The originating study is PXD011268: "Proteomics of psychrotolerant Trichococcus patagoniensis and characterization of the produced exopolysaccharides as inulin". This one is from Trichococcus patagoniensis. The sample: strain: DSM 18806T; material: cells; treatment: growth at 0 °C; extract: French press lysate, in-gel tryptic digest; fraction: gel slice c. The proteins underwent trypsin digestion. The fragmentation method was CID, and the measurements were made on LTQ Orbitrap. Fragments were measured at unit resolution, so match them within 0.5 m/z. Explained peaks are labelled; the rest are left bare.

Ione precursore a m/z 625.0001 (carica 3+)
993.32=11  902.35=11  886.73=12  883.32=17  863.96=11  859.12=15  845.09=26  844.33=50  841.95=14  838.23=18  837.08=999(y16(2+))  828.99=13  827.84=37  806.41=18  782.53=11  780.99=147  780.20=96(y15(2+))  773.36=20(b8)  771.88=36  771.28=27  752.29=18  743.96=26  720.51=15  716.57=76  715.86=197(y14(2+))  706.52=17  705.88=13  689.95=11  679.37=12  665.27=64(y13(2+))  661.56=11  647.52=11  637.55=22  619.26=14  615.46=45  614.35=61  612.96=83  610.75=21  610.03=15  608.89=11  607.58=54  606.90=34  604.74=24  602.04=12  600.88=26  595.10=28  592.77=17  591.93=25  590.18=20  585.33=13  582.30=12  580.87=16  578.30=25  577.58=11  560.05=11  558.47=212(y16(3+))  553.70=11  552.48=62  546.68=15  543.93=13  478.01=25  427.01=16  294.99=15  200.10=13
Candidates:
1) TVLETGATKHDRTGTGTK: 99%
Molecular formula: C77H133N25O29
Precursor mass error: +4.5 ppm
Explained intensity: 52%
Cleavages seen: 5 of 17
Source protein: Thymidylate synthase (thyA, A0A2T5IKT4)
Species: Trichococcus patagoniensis
Measured neutral mass: 1871.978 Da
Stretches of unproven order: T1-V2, G6-T8, K9-K18